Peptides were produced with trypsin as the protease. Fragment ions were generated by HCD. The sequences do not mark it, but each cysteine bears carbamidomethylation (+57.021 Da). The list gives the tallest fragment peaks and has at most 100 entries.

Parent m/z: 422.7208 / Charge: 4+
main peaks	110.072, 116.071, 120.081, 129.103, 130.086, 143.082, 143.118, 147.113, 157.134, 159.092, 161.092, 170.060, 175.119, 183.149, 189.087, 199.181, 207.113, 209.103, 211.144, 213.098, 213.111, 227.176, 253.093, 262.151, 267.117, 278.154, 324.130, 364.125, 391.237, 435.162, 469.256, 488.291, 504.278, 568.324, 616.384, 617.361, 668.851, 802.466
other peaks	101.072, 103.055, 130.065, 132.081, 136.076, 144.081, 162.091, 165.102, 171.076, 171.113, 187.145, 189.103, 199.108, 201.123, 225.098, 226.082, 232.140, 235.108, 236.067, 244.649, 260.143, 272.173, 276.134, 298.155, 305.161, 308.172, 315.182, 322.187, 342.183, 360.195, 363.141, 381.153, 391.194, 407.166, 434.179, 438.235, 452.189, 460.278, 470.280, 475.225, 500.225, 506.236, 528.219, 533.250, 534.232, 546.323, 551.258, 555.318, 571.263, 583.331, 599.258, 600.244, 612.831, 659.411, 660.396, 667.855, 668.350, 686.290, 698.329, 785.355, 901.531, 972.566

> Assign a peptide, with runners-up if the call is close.
TSFQDHAVWKPLMK (0.99)

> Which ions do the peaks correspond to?
147.113 (y1) | 278.154 (y2) | 391.237 (y3) | 488.291 (y4) | 244.649 (y4(2+)) | 616.384 (y5) | 802.466 (y6) | 901.531 (y7) | 972.566 (y8) | 555.318 (y9(2+)) | 612.831 (y10(2+)) | 189.087 (b2) | 129.103 (y1-H2O) | 130.086 (y1-NH3) | 260.143 (y2-H2O) | 470.280 (y4-H2O) | 667.855 (y11-H2O(2+)) | 668.350 (y11-NH3(2+)) | 171.076 (b2-H2O) | 161.092 (a2) | 308.172 (int HAV) | 324.130 (int DHA) | 342.183 (int PLM) | 381.153 (int QDH) | 452.189 (int QDHA) | 528.219 (int FQDH) | 101.072 (imm(Q)) | 110.072 (imm(H)) | 120.081 (imm(F)) | 159.092 (imm(W)) | 668.851 (y11-NH3(2+) iso1)